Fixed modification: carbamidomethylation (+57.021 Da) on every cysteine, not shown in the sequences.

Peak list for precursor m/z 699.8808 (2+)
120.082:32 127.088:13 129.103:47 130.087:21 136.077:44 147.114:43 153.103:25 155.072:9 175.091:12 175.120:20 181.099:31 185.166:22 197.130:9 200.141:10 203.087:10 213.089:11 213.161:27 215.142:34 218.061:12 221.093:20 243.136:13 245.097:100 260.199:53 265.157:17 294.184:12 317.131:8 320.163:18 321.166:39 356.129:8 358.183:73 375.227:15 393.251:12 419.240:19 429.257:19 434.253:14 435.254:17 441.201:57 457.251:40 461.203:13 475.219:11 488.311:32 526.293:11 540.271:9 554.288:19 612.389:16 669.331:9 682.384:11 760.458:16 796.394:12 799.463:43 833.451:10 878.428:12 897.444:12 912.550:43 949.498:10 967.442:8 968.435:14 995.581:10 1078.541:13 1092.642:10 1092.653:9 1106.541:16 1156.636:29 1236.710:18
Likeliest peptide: LEPM(ox)IVPDLDLK, confident
Elemental formula: C63H107N13O20S; Calculated monoisotopic mass: 1397.7476 Da; Error: -0.4 ppm; Protein match: SEC23-interacting protein (SEC23IP, Q9Y6Y8); Residues: 831-842; Species: Homo sapiens; Measured neutral mass: 1397.747 Da; Residues the ladder does not order: L1-E2, P3-M4, V6-D8
Assignments:
mz,ion
129.103,y1-H2O
130.087,y1-NH3
147.114,y1
215.142,a2
243.136,b2
260.199,y2
358.183,internal PM(ox)I
375.227,y3
441.201,internal PDLD
457.251,internal PM(ox)IV
488.311,y4
554.288,internal PDLDL
669.331,internal PM(ox)IVPD
682.384,y6-H2O
799.463,y7
912.550,y8
995.581,y9-CH4SO
1092.642,y10-CH4SO
1156.636,y10

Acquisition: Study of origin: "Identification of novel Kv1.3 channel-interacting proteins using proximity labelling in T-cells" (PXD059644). Sample origin: Homo sapiens. Proximity-labelling proteomics to find proteins interacting with the Kv1.3 potassium channel in Jurkat T cells. TurboID was fused to the N or C terminus of Kv1.3, or to a C-terminal fusion lacking the PDZ-binding motif, and stably expressed. Biotinylated proteins (streptavidin pull-down) and whole-cell proteomes were compared with untransduced control cells (n=3 per group). Conditions of this sample: strain: Jurkat clone E6-1; material: cells; medium: RPMI-1640 with 10% FBS. Digestion of the proteins employed trypsin. The measurements were made on Q Exactive. Fragments with a clear isotope pattern were recalculated as singly charged ions.